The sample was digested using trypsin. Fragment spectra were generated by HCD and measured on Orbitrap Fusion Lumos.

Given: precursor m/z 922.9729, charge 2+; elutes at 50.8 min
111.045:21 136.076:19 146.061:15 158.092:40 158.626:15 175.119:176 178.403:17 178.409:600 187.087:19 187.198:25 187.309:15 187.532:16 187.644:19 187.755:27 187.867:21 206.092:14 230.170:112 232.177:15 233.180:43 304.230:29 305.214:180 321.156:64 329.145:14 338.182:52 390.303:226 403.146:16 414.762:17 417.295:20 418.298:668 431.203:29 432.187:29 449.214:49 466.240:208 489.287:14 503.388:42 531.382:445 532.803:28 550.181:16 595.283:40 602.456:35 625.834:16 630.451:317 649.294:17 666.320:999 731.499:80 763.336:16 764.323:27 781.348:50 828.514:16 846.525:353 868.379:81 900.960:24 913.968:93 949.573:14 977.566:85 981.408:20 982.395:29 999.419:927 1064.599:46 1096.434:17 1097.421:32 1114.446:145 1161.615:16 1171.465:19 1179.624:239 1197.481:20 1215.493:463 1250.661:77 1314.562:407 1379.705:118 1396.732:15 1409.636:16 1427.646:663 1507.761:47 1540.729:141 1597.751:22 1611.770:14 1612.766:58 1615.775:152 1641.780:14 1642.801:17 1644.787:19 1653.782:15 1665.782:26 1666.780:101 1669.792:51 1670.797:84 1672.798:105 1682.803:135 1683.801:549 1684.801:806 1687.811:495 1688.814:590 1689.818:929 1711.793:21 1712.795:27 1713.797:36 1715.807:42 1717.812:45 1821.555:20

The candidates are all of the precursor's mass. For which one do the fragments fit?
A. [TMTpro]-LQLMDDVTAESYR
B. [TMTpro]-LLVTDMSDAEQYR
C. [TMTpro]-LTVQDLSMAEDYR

B, sequence [TMTpro]-LLVTDMSDAEQYR. Tally of matched b and y ions: 6 for A, 23 for B and 6 for C.

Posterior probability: 99%
Ions assigned:
m/z 175.12: y_1
m/z 338.18: y_2
m/z 466.24: y_3
m/z 595.28: y_4
m/z 666.32: y_5
m/z 781.35: y_6
m/z 868.38: y_7
m/z 999.42: y_8
m/z 1114.45: y_9
m/z 1215.49: y_10
m/z 1314.56: y_11
m/z 1427.65: y_12
m/z 418.30: b_1
m/z 531.38: b_2
m/z 630.45: b_3
m/z 731.50: b_4
m/z 846.53: b_5
m/z 977.57: b_6
m/z 1064.60: b_7
m/z 1179.62: b_8
m/z 1250.66: b_9
m/z 1379.71: b_10
m/z 1507.76: b_11
m/z 158.09: y_1-NH3
m/z 321.16: y_2-NH3
m/z 449.21: y_3-NH3
m/z 649.29: y_5-NH3
m/z 763.34: y_6-H2O
m/z 764.32: y_6-NH3
m/z 981.41: y_8-H2O
m/z 982.40: y_8-NH3
m/z 1096.43: y_9-H2O
m/z 1097.42: y_9-NH3
m/z 1197.48: y_10-H2O
m/z 1409.64: y_12-H2O
m/z 828.51: b_5-H2O
m/z 1161.62: b_8-H2O
m/z 390.30: a_1
m/z 503.39: a_2
m/z 602.46: a_3
m/z 949.57: a_6
m/z 913.97: prec-H2O++
m/z 329.15: int. AEQ
m/z 403.15: int. SDAE
m/z 136.08: Imm-Y
m/z 305.21: cleaved tag